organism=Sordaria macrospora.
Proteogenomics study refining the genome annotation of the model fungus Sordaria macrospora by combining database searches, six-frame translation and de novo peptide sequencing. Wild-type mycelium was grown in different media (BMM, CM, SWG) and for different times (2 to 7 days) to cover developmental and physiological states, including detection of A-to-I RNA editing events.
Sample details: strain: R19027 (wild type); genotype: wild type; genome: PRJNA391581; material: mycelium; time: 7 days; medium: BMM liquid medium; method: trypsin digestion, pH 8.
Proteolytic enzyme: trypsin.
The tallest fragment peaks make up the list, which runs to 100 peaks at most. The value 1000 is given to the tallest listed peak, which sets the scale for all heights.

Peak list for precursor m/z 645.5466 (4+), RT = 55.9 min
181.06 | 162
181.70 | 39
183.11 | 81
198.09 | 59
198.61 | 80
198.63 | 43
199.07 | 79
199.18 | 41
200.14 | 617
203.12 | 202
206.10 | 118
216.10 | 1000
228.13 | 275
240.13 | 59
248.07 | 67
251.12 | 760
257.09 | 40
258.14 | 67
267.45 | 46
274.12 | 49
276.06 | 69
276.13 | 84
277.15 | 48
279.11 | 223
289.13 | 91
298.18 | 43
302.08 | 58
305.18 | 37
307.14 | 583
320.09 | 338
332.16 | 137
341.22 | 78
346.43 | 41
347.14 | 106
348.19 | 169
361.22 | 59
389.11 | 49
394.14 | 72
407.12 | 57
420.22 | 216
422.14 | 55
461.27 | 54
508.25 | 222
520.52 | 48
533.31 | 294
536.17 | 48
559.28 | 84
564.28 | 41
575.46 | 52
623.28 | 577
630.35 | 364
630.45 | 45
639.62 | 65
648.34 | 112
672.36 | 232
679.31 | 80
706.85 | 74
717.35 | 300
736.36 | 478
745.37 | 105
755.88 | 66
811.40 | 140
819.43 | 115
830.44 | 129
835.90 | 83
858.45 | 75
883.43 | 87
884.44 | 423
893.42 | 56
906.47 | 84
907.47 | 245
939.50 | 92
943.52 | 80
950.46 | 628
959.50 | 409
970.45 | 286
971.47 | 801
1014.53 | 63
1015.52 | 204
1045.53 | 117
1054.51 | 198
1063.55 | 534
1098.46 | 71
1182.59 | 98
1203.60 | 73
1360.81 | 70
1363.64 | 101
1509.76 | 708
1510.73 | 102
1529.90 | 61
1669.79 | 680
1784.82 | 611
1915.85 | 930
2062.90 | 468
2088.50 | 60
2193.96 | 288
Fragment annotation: 240.13 is b3-H2O+, 258.14 is b3+, 289.13 is y2-H2O+, 307.14 is y2+, 347.14 is internal SQM, 394.14 is internal FMD, 420.22 is y3+, 533.31 is y4+, 648.34 is y5+, 706.85 is y11++, 811.40 is y6+, 939.50 is y7+, 1054.51 is y8+, 1509.76 is y12+, 1669.79 is y13+, 1784.82 is y14+, 1915.85 is y15+, 2062.90 is y16+, 2193.96 is y17+
Interpretation: GISQMFMDC[Carbamidomethyl]PTEKDKYDILC[Carbamidomethyl]K (99%)
PTMs: carbamidomethylation on C9 and carbamidomethylation on C20; Molecular formula: C110H175N27O36S4; Calculated mass: 2578.1576 Da; Precursor error: -0.1 ppm; Explained intensity: 30%; Bond coverage: 15 of 20; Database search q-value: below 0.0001; Protein match: RNA helicase (SMACR_03227, A0A8S8ZZ79); Protein positions: 287-307; Organism: Sordaria macrospora; Precursor neutral mass: 2578.157 Da; Order not shown by the fragments: G1-S3, T11-K13, C20-K21
Another precursor seems to contribute: DGM[Oxidation]SFLDM[Oxidation]SVR [z=2] - 320.09 is b3+, 361.22 is y3+, 407.12 is b4+, 508.25 is y4+, 623.28 is y5+, 736.36 is y6+, 883.43 is y7+